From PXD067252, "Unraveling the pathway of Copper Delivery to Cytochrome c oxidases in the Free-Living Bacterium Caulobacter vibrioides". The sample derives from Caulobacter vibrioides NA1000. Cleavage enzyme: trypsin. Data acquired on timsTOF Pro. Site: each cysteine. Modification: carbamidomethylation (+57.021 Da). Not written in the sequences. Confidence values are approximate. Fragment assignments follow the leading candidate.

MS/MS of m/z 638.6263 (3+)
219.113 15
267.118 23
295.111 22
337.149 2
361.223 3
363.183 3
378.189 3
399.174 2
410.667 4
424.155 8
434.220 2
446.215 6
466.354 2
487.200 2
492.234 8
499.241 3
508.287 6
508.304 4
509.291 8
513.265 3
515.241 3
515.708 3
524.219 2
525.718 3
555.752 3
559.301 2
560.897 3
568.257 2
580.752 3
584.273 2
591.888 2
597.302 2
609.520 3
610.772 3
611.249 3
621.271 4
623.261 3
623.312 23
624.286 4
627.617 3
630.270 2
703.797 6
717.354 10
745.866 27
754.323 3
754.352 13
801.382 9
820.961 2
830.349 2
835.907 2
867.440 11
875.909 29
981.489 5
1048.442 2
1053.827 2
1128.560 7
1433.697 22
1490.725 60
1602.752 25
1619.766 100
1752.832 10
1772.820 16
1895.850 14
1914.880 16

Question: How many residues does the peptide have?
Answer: 16 residues in total.

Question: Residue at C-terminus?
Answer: Arginine, i.e. R.

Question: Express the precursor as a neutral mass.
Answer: It comes to 1912.857 Da, via (m/z − 1.00728) × 3.

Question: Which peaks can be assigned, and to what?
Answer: 1619.766 (y14); 1490.725 (y13); 875.909 (y15²⁺); 745.866 (y13²⁺); 1602.752 (y14-NH3); 623.312 (y5); 267.118 (a2); 295.111 (b2); 1433.697 (y12); 754.352 (y6); 867.440 (y7); 717.354 (y12²⁺); 801.382 (y14-H2O²⁺); 424.155 (b3); 1128.560 (y9); 508.287 (y4); 703.797 (b12²⁺); 981.489 (y8); 515.708 (b9-NH3²⁺); 361.223 (y3); 524.219 (b9²⁺); 584.273 (y15³⁺); 434.220 (y7²⁺)

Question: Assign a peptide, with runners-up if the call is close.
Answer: YMEGPAHFNLMDFVSR
Confidence: 0.99